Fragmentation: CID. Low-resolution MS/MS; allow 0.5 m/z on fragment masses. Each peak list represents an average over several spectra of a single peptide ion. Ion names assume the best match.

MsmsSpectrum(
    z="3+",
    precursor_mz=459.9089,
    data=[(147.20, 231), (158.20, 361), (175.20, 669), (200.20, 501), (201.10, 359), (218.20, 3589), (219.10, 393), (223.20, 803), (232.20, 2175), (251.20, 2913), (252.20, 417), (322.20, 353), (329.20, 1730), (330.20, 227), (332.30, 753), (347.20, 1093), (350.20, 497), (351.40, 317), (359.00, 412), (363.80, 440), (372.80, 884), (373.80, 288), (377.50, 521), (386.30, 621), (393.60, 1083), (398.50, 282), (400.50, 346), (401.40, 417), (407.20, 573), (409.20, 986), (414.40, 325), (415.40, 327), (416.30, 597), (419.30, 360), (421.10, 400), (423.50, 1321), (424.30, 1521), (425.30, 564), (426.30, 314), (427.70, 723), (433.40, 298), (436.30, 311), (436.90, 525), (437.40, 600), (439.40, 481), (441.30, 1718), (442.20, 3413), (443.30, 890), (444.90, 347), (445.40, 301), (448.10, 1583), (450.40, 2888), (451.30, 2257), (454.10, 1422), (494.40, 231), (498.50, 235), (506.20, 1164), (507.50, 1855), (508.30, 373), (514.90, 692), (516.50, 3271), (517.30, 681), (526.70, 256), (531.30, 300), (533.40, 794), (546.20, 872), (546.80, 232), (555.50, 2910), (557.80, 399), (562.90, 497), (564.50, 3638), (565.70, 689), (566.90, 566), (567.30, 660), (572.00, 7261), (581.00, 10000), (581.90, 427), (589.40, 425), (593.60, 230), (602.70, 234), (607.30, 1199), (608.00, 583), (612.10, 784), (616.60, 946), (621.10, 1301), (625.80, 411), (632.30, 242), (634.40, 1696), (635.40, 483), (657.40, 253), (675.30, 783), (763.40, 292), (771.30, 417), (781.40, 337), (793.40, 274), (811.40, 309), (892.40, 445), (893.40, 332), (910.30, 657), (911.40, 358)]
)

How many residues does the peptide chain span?
13 amino acid residues.

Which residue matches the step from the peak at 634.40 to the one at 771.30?
The difference is 136.90, which corresponds to histidine (H), residue mass 137.06.

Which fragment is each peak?
147.20 → y1
218.20 → y2
223.20 → a2
251.20 → b2
322.20 → a3
329.20 → y3-H2O
347.20 → y3
350.20 → b3
372.80 → b7²⁺
407.20 → b4
423.50 → b8²⁺
454.10 → parent-H2O³⁺
507.50 → b10-H2O²⁺
516.50 → b10²⁺
555.50 → y11-H2O²⁺
564.50 → y11²⁺
572.00 → b11-H2O²⁺
581.00 → b11²⁺
607.30 → b6 or b12-H2O²⁺
616.60 → b12²⁺
621.10 → y12²⁺
634.40 → y6
635.40 → y6 13C
771.30 → y7

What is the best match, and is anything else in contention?
HLVGVTHTADEAK - almost certain

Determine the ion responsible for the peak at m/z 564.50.
m/z 564.50 = y11²⁺; the last 11 residues (VGVTHTADEAK), charge 2+.

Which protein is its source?
Cytochrome c1, heme protein, mitochondrial (cyt1, O59680), residues 115 to 127.

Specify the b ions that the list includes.
b2, b3, b4, b7, b8, b10, b11 and b12.

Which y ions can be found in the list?
y1, y2, y3, y6, y7, y11 and y12.